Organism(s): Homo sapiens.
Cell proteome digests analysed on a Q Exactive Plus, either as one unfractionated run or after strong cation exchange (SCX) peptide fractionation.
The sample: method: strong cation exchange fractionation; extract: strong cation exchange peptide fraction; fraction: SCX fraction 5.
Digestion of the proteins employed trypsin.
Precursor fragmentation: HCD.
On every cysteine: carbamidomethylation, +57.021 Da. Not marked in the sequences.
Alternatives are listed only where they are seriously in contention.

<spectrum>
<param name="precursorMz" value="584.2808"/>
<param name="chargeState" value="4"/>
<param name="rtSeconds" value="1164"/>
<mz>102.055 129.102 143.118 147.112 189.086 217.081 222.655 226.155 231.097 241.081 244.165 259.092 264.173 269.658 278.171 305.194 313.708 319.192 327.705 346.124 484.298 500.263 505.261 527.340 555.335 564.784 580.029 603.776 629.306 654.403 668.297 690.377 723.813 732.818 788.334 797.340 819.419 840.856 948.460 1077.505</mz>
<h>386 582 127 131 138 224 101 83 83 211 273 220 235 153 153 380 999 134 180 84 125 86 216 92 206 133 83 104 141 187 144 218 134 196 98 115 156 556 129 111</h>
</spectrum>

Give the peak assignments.
147.11: y1 +K, 244.17: y2 +P, 505.26: y5 +SSS, 690.38: y7 +GK, 819.42: y8 +E, 948.46: y9 +E, 1077.51: y10 +E, 603.78: y11++ +E, 668.30: y12++ +E, 732.82: y13++ +E, 797.34: y14++ +E, 840.86: y15++ +S, 484.30: b4, 555.34: b5 +A, 278.17: b5++, 654.40: b6 +V, 327.71: b6++, 500.26: b9++ +SEE, 564.78: b10++ +E, 629.31: b11++ +E, 129.10: y1-H2O, 226.16: y2-H2O, 723.81: y13-H2O++, 788.33: y14-H2O++, 269.66: b5-NH3++, 319.19: b6-NH3++, 527.34: a5, 580.03: precursor-NH3++++, 189.09: internal SE-CO, 217.08: internal SE, 231.10: internal EE-CO, 241.08: internal EE-H2O, 259.09: internal EE, 346.12: internal SEE, 102.06: immonium E

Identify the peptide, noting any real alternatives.
RKAQAVSEEEEEEEGKSSSPK
Confidence: confident, 99%

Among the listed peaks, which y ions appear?
y1, y2, y5, y7, y8, y9, y10, y11, y12, y13, y14 and y15.

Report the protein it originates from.
ATP-dependent RNA helicase DDX24 (DDX24, Q9GZR7), residues 76 to 96.

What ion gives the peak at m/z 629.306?
Identity of m/z 629.306: b11++ - the first 11 residues (RKAQAVSEEEE), charge 2+.

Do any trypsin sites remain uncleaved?
The sequence shows 3: after R1, K2 and K16.